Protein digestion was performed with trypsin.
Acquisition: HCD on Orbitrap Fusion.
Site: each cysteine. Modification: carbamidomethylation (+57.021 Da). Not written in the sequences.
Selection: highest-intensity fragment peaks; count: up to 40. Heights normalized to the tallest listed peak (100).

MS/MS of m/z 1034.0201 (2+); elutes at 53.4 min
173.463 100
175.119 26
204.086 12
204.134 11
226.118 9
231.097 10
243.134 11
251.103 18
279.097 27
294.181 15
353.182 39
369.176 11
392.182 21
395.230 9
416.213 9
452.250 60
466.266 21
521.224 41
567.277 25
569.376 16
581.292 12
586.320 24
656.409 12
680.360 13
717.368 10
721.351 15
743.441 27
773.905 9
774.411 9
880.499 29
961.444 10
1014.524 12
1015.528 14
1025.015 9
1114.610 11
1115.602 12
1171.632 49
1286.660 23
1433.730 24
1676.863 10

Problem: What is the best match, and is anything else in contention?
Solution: DYIEIFDGPHHSSPLIAR, 99%

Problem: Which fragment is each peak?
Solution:
175.119 → y1
243.134 → int(IE)
251.103 → a2
279.097 → b2
392.182 → b3
521.224 → b4
569.376 → y5
586.320 → y11^2+
656.409 → y6
717.368 → y13^2+
743.441 → y7
773.905 → y14^2+
774.411 → y14^2+ M+1
880.499 → y8
1025.015 → parent-18^2+
1114.610 → y10
1171.632 → y11
1286.660 → y12
1433.730 → y13

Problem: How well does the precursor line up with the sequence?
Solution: Expected m/z 1034.0183; deviation +1.7 ppm.

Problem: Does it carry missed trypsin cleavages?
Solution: It has none.

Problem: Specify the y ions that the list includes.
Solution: y1, y5, y6, y7, y8, y10, y11, y12, y13 and y14.

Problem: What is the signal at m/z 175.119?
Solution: The signal at m/z 175.119 is annotated y1: the last residue (R), charge 1+.